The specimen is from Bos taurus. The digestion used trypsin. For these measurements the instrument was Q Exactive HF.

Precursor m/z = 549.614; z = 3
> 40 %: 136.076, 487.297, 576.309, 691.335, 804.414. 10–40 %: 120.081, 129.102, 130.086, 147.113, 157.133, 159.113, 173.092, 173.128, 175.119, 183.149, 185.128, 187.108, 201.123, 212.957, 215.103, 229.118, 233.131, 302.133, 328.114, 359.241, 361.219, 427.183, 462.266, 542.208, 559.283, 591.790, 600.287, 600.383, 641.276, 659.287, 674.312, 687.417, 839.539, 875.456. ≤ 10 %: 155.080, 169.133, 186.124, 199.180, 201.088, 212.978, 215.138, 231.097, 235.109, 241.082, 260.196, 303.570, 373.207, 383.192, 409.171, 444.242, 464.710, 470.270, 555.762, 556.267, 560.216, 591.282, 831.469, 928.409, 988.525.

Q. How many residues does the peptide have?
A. The peptide is 15 residues long.

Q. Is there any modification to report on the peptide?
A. No.

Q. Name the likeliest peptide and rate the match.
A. EESVDVLAIDNTSVR [very high, 99%]

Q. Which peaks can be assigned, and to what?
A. 157.133 internal LA-CO; 159.113 internal SV-CO; 175.119 y1; 185.128 internal LA; 187.108 internal SV; 201.123 internal ID-CO; 215.103 internal VD; 229.118 internal ID; 231.097 a2; 241.082 b2-H2O; 302.133 internal SVD; 328.114 b3-H2O; 361.219 y3; 427.183 b4-H2O; 462.266 y4; 542.208 b5-H2O; 559.283 y5-NH3; 560.216 b5; 576.309 y5; 641.276 b6-H2O; 659.287 b6; 674.312 y6-NH3; 691.335 y6; 804.414 y7; 875.456 y8
Probably co-isolated: KHEALM(ox)SDLSAYGSSIQALR (4+, m/z 549.03): 359.241 y3; 487.297 y4; 600.383 y5; 687.417 y6; 831.469 y8